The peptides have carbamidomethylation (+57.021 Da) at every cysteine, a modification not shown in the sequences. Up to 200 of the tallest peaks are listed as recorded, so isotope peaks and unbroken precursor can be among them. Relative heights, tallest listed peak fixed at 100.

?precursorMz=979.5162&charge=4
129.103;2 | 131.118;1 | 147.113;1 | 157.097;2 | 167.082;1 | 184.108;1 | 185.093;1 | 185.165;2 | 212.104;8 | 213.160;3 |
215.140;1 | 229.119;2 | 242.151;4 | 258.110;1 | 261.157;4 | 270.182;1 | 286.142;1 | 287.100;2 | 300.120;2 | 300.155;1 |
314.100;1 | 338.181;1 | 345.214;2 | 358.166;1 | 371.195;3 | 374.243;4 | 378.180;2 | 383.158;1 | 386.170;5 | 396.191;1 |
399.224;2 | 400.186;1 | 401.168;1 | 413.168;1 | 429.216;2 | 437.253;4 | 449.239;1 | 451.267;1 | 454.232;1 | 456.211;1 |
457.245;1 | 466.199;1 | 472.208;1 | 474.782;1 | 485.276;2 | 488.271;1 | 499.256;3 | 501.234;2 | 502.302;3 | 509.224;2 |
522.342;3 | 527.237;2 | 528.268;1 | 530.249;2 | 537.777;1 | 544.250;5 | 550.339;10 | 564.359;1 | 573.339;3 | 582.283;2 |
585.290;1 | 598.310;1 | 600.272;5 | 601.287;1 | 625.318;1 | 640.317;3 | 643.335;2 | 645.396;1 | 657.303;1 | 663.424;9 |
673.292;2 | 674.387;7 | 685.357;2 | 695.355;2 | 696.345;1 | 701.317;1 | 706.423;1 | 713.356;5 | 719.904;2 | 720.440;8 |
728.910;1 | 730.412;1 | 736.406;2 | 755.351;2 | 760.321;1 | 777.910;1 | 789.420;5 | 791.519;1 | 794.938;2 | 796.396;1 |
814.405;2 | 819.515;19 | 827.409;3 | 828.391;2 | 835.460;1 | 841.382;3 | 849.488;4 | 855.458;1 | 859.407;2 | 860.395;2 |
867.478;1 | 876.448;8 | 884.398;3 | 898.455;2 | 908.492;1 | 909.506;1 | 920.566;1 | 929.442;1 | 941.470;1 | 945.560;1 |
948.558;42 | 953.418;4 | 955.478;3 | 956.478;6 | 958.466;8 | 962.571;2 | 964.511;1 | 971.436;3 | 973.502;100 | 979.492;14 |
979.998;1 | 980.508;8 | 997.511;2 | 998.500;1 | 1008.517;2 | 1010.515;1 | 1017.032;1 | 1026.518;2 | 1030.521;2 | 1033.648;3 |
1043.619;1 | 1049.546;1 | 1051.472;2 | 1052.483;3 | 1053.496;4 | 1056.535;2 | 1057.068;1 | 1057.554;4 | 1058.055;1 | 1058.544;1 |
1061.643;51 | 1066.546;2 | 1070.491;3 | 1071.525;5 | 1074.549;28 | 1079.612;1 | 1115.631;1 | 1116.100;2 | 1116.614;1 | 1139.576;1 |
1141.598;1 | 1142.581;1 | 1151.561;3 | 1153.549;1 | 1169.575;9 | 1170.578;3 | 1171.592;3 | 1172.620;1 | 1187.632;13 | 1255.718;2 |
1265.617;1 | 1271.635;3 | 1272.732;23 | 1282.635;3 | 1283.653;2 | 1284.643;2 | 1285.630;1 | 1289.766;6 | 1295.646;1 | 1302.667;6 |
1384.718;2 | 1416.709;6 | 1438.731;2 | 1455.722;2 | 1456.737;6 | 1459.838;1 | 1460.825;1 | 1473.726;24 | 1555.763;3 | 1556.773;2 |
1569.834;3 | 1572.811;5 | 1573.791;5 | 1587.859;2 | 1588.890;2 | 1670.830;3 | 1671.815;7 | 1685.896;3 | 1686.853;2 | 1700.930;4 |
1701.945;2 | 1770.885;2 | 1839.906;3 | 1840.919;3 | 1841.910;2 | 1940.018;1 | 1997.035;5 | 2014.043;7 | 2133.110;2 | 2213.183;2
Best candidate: VLSHILGVELPNPSMIDESVVIVGNDLTPSDTAQLNK - 0.99
PTMs: none | Chemical formula: C171H284N44O58S | Calculated mass: 3914.0347 Da | Explained intensity: 64% | Bond coverage: 28 of 36 | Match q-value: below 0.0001 | Precursor neutral mass: 3914.036 Da
Fragment annotation:
y1-H2O: 129.10
y1: 147.11
int GV: 157.10
int PS-H2O: 167.08
int PN-CO: 184.11
int PS: 185.09
a2: 185.17
int PN: 212.10
b2: 213.16
int LT: 215.14
int VE: 229.12
int QL: 242.15
y2: 261.16
int LGV: 270.18
int GVE: 286.14
int GND: 287.10
int PSD: 300.12
int IDE: 358.17
y3: 374.24
int VGND: 386.17
int PNPS: 396.19
int LGVE: 399.22
int GNDL: 400.19
int TPSD: 401.17
b4: 437.25
int LSHI: 451.27
int ELPN: 454.23
int PSDTA: 472.21
b9(2+): 474.78
y4-NH3: 485.28
y4: 502.30
a5: 522.34
y10(2+): 537.78
int PSMID: 544.25
b5: 550.34
y5: 573.34
int PNPSMI: 640.32
b6: 663.42
int PSMIDE: 673.29
y6: 674.39
b14-H2O(2+): 719.90
b7: 720.44
b14(2+): 728.91
y7: 789.42
a8: 791.52
b8: 819.52
y8: 876.45
b17(2+): 908.49
a9: 920.57
b9: 948.56
y9-NH3: 956.48
b18-NH3(2+): 964.51
y9: 973.50
a10: 1033.65
y10-H2O: 1056.54
b20-H2O(2+): 1057.07
b20-NH3(2+): 1057.55
b20-NH3(2+)+i: 1058.06
b10: 1061.64
y10: 1074.55
y11: 1187.63
b12-NH3: 1255.72
b12: 1272.73
y12-H2O: 1284.64
y12-NH3: 1285.63
y12: 1302.67
y13: 1416.71
y14-H2O: 1455.72
y14: 1473.73
y15-NH3: 1555.76
y15-NH3+i: 1556.77
y15: 1572.81
b15: 1587.86
y16: 1685.90
b19-H2O: 2014.04
b21-NH3: 2213.18

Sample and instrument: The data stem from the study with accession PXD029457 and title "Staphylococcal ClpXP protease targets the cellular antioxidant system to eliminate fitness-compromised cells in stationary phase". The sample under study is from Staphylococcus aureus. Digestion protease: trypsin. Acquisition instrument: Orbitrap Fusion Lumos.